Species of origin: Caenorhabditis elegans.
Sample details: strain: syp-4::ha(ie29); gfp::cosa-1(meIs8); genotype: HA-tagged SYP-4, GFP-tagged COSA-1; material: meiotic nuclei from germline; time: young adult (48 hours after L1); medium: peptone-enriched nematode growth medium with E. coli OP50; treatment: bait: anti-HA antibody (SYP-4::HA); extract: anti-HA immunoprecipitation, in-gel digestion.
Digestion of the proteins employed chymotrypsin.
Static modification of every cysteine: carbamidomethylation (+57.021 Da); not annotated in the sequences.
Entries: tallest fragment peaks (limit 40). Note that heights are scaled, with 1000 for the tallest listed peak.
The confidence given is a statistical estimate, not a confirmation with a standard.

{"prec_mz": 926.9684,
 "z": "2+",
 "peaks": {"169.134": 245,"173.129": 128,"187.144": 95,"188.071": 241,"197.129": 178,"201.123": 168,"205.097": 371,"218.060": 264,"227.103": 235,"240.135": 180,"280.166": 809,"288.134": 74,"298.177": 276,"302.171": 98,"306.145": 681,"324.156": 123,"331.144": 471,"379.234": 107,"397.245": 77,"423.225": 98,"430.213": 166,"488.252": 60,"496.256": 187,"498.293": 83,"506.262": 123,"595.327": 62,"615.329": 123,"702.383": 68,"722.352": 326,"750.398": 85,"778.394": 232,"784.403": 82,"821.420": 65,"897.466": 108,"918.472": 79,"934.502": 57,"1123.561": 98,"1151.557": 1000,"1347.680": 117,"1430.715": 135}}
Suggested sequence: GCLVKGYFPEPVTVTW [confident]
Modified residues: only the fixed ones; Error: -0.4 ppm; Explained intensity: 83%; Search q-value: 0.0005; Neutral mass: 1851.922 Da
Peak labels: 169.13 internal PV-CO, 173.13 internal VT-CO, 197.13 internal PV, 201.12 internal VT, 205.10 y1+, 218.06 b2+, 227.10 internal PE, 280.17 internal PVT-H2O, 288.13 y2-H2O+, 298.18 internal PVT, 302.17 internal TVT, 306.15 y2+, 324.16 internal PEP, 331.14 b3+, 397.25 internal PVTV, 423.23 internal PEPV, 430.21 b4+, 488.25 y4-H2O+, 496.26 internal KGYF, 498.29 internal PVTVT, 506.26 y4+, 615.33 b6+, 702.38 y6+, 750.40 a7+, 778.39 b7+, 1123.56 a10+, 1151.56 b10+, 1347.68 b12+, 1430.72 b13-H2O+